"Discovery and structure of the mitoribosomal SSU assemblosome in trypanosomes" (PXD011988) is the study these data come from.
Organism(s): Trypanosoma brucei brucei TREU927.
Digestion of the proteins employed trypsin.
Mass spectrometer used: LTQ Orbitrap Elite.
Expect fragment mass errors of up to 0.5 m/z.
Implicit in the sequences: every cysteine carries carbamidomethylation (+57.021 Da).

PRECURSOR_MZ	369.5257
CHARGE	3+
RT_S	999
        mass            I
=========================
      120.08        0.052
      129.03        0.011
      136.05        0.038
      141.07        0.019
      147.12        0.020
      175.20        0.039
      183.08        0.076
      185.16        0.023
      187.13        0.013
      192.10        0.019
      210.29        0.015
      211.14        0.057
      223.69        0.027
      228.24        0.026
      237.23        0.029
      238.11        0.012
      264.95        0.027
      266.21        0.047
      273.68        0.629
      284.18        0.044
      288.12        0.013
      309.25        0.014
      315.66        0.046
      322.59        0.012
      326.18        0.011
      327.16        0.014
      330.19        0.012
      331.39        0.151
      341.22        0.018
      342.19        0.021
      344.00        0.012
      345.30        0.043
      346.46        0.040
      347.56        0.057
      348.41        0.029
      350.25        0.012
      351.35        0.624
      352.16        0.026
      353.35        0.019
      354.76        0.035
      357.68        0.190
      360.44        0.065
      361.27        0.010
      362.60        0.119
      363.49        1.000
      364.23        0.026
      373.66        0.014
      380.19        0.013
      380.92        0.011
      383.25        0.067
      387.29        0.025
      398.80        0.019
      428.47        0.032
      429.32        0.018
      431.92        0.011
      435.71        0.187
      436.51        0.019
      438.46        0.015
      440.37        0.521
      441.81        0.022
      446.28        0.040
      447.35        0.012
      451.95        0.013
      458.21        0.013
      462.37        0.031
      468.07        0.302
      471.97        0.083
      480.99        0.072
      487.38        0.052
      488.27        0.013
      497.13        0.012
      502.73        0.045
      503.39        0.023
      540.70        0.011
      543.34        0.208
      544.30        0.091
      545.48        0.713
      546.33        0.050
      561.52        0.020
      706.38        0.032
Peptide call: QVFADYVHK (99%)
Modified residues: none
Molecular formula: C52H75N13O14
Mass error: -0.3 ppm
Matched intensity: 51%
Cleavages seen: 6 of 8
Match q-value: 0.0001
Protein match: Kinteoplast poly(A) polymerase complex 1 subunit (Tb11.01.7510, Q381K1)
Location: 198-206
What each peak is: imm(F) (120.08), imm(Y) (136.05), y1 (147.12), b2-NH3 (211.14), b2 (228.24), y2-H2O (266.21), y4++ (273.68), y2 (284.18), y5++ (331.39), y6-H2O++ (357.68), b6++ (362.60), prec-H2O+++ (363.49), y3 (383.25), y7++ (440.37), b4 (446.28), b4 isotope (447.35), b8-H2O++ (471.97), b5-H2O (543.34), b5-H2O isotope (544.30)